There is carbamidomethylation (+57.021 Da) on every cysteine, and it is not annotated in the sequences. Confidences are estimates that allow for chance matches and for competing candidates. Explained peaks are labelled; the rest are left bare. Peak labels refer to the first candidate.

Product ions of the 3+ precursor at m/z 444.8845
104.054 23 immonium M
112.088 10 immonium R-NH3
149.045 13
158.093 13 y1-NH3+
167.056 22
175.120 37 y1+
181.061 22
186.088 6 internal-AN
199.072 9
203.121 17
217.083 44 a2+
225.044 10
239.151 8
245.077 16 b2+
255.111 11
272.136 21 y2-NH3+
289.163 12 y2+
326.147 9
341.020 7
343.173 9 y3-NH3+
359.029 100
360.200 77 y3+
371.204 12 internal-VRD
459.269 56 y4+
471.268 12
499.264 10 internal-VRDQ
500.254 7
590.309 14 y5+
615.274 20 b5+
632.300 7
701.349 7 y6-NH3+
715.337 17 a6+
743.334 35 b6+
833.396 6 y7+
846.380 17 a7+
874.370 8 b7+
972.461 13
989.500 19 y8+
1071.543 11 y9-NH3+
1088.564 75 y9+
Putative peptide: DEVRDQMVANR
Match confidence: confident, 99%
Next best: none
PTMs: none; Elemental formula: C52H89N19O20S; Theoretical neutral mass: 1331.6252 Da; Explained intensity: 68%; Protein: Uncharacterized protein (FUT82_09835, A0A0B7GVI6); Protein positions: 90-100; Neutral mass: 1331.632 Da

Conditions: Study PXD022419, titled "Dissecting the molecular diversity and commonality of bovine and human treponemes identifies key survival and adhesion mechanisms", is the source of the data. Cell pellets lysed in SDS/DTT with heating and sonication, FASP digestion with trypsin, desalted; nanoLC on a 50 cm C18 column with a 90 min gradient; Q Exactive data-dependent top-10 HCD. Sample conditions: material: cell pellet. Digestion was done with trypsin. The mass spectrometer was Q Exactive.